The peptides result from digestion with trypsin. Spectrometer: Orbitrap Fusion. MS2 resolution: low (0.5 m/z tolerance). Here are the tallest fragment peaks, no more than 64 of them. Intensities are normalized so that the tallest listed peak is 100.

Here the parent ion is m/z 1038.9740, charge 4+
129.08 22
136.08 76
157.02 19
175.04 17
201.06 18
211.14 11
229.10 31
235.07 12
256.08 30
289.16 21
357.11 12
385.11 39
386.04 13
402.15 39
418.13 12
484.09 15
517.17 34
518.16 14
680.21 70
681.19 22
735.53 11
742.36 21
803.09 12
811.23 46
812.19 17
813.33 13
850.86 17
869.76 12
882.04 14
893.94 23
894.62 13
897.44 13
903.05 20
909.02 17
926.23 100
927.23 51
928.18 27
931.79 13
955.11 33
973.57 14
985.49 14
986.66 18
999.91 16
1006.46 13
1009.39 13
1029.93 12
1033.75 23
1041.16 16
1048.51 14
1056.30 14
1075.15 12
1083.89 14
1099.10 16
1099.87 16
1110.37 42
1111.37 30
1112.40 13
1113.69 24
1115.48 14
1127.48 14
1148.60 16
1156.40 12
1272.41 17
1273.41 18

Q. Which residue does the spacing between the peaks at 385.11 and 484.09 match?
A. Gap of 98.98 observed, consistent with residue mass 99.07 for valine (V).

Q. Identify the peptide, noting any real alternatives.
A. {"GVVEVTNC(cam)FC(cam)VPHKEHDDQVEAELSYALDMYDLNR": 0.99}

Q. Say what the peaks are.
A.
175.04 y1
289.16 y2
402.15 y3
517.17 y4
680.21 y5
811.23 y6
926.23 y7
1110.37 y9
1273.41 y10
157.02 b2
256.08 b3
385.11 b4
484.09 b5
357.11 a4
1006.46 b9 or y17-H2O 2+
136.08 immonium Y
386.04 b4 iso1
518.16 y4 iso1
681.19 y5 iso1
812.19 y6 iso1
927.23 y7 iso1
1111.37 y9 iso1

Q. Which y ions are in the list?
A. y1, y2, y3, y4, y5, y6, y7, y9 and y10.

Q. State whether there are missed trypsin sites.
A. 1 left uncut: after K14.

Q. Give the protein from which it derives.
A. Eukaryotic translation initiation factor 3 subunit F-1 (eIF3f1, Q9VN50, Drosophila melanogaster), residues 43 to 77.